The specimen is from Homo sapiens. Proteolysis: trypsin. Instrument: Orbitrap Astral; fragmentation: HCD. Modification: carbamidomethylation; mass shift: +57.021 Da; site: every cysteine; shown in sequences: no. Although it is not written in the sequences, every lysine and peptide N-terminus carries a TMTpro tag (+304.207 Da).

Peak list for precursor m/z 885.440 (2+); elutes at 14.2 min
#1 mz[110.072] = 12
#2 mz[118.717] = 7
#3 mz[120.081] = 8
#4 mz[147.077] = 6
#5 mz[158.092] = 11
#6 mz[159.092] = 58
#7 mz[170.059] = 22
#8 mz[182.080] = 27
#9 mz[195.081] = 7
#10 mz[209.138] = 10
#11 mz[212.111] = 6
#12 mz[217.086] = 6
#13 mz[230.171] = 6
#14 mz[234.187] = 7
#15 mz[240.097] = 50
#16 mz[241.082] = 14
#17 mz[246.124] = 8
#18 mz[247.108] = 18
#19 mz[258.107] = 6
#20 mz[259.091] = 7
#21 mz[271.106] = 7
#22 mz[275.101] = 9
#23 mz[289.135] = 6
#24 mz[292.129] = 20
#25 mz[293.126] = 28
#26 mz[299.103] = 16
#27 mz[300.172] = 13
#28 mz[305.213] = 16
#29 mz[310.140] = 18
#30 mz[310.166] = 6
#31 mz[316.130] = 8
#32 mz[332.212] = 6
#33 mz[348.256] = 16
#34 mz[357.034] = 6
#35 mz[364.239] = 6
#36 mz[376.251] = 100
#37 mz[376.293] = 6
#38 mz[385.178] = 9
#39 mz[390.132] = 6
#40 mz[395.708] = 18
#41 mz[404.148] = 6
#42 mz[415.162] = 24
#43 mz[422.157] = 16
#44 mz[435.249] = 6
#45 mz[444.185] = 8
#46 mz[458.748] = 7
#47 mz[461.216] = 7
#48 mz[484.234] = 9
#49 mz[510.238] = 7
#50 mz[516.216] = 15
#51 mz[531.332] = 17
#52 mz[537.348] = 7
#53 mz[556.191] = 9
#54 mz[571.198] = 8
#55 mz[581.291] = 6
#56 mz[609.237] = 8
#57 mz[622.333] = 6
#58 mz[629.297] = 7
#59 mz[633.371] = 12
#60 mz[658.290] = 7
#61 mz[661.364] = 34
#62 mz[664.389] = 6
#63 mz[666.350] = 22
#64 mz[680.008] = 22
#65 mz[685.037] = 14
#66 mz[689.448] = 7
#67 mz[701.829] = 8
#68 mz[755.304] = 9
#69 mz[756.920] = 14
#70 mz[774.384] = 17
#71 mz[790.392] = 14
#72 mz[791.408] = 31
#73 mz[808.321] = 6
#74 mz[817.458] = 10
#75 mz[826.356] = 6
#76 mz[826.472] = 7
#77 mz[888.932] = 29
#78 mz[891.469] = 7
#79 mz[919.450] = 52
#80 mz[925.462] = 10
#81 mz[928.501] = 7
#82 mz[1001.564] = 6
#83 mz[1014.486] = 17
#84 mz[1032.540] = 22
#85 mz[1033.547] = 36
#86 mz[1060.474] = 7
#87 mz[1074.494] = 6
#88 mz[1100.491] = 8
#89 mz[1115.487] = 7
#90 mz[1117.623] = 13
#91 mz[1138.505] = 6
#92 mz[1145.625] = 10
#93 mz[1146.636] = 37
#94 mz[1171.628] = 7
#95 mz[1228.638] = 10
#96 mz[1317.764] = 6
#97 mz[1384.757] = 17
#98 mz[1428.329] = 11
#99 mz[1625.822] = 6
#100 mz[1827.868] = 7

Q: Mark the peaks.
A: y1 +Y (182.080), y2 +Q (310.140), b1 +A (376.251), b4 +PGM (661.364), b6 +EE (919.450), b7 +L (1032.540), b8 +I (1145.625), y2-H2O (292.129), y3-NH3 (422.157), a1 (348.256), a4 (633.371), a8 (1117.623), internal MEE (390.132), internal PGME (415.162), internal WEQ (444.185), immonium W (159.092), intact tag (305.213)

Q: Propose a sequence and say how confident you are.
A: APGMEELIWEQY, probability 0.99

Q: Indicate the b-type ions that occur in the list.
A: b1, b4, b6, b7 and b8.